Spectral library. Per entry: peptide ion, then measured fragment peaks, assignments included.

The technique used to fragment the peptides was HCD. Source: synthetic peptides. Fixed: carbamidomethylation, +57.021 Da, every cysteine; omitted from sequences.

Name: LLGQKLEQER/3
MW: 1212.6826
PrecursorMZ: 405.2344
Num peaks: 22
129.102 3
175.119 1 y1
186.087 2 internal GQ
199.181 26 a2
227.176 8 b2
298.182 3
367.541 1 y9^3+
399.216 1
401.725 6 y6^2+
427.267 1 internal LGQK
432.220 2 y3
457.244 2 y7-NH3^2+
465.754 1 y7^2+
476.746 3
485.260 1 y8-H2O^2+
485.753 4 y8-NH3^2+
494.265 100 y8^2+
542.297 1 y9-NH3^2+
550.807 39 y9^2+
561.263 4 y4
674.348 5 y5
802.444 3 y6
ID confidence: near certain, 99%

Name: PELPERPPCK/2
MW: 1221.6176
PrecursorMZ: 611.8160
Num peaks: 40
129.102 3 y1-H2O
147.113 2 y1
199.108 10 a2
227.102 64 b2
307.143 3 y2
312.191 1 a3
340.186 48 b3
442.226 9 y7^2+
498.768 36 y8^2+
501.249 9 y4
505.244 6
525.317 1
538.763 4 b9^2+
547.769 4
554.284 2 y9-H2O^2+
563.290 5 y9^2+
566.280 1 b5
579.291 1
579.802 1
583.281 3
583.775 2
593.284 3
593.806 5
602.293 4
602.812 5 p-H2O^2+
603.801 2
657.350 5 y5
722.383 8 b6
755.351 3
782.317 1
786.393 3 y6
865.435 1 y7-H2O
866.423 2 y7-NH3
868.435 1
883.445 100 y7
917.440 1
973.495 2
996.529 26 y8
1076.516 2 b9
1125.574 6 y9
ID confidence: near certain, 99%